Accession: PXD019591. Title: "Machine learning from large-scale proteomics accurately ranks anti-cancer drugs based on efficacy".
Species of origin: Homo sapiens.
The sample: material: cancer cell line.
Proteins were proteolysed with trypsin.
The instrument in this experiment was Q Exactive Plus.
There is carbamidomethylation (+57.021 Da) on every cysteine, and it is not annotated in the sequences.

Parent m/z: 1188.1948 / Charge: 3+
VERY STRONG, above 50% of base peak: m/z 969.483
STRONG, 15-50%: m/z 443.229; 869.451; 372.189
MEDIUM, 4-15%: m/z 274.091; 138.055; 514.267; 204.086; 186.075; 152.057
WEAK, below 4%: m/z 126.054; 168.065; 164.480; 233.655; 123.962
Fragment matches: none
Possible sequences: none found
Neutral mass: 3561.563 Da